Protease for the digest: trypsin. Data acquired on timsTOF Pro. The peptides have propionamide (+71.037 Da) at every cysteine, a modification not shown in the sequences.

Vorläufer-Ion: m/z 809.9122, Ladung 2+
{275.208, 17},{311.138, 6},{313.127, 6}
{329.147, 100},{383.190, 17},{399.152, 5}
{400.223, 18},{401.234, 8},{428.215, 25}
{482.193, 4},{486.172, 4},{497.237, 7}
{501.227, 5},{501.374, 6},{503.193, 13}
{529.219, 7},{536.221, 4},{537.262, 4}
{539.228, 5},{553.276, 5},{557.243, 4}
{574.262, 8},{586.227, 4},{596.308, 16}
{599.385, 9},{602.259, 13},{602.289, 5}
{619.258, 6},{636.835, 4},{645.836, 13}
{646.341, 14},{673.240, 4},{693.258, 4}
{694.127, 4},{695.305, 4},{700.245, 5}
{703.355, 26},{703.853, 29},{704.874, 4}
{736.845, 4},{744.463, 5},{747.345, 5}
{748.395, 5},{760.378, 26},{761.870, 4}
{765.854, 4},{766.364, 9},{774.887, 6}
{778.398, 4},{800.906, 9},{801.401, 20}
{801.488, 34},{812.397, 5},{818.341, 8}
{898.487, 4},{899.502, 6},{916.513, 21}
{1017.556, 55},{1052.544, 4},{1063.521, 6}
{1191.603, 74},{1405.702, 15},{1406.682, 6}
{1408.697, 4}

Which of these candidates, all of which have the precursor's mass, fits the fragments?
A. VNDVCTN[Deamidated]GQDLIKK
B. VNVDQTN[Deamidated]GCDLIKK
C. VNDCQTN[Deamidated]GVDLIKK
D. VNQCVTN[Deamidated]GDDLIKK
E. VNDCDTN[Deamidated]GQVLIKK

Chosen: A (VNDVCTN[Deamidated]GQDLIKK). The b and y ion matches total 17 for A, 9 for B, 9 for C, 6 for D and 9 for E.

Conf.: 0.99
Peak assignments: 275.208: y2, 311.138: b3-H2O, 329.147: b3, 400.223: a4, 428.215: b4, 501.374: y4, 503.193: internal NDVC, 596.308: y10++, 599.385: y5-NH3, 602.259: b5, 636.835: y11-H2O++, 645.836: y11++, 646.341: y11++ iso1, 703.355: y12++, 703.853: y12++ iso1, 736.845: b13++, 744.463: y6, 760.378: y13++, 800.906: prec-H2O++, 801.401: prec-NH3++, 801.488: y7, 818.341: b7, 898.487: y8-H2O, 916.513: y8, 1017.556: y9, 1191.603: y10, 1405.702: y12